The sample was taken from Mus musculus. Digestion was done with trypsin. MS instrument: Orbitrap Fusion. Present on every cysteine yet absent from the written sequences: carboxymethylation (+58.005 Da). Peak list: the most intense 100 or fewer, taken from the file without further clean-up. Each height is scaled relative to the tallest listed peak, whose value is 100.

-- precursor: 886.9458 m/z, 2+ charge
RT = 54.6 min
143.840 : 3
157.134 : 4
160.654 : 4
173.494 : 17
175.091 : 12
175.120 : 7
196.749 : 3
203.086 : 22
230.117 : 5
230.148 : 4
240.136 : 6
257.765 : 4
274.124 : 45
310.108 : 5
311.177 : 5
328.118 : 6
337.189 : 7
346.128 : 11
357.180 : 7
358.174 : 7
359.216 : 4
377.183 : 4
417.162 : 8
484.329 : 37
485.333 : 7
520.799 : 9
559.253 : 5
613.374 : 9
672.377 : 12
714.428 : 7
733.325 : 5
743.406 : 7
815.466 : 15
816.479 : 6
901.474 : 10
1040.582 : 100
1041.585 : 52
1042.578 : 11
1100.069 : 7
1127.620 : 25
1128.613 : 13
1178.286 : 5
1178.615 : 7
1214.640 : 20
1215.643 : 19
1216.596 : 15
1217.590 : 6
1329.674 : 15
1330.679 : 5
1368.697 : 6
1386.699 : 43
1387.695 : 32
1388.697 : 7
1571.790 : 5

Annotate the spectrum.
175.091 is a2; 175.120 is y1; 203.086 is b2; 230.117 is int(QT); 274.124 is b3; 357.180 is int(ALGD); 484.329 is y4; 485.333 is y4 M+1; 520.799 is y9++; 559.253 is b6; 613.374 is y5; 714.428 is y6; 733.325 is b8; 815.466 is y7; 1040.582 is y9; 1041.585 is y9 M+1; 1127.620 is y10; 1214.640 is y11; 1215.643 is y11 M+1; 1329.674 is y12; 1330.679 is y12 M+1; 1368.697 is y13-H2O; 1386.699 is y13; 1387.695 is y13 M+1; 1388.697 is y13 M+2

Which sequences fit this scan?
AMALGDSSPQTTEPVLR [0.99]

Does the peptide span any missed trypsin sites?
Zero missed sites.

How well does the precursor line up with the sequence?
Using the theoretical m/z of 886.9460, one obtains an error of -0.2 ppm.

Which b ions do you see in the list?
b2, b3, b6 and b8.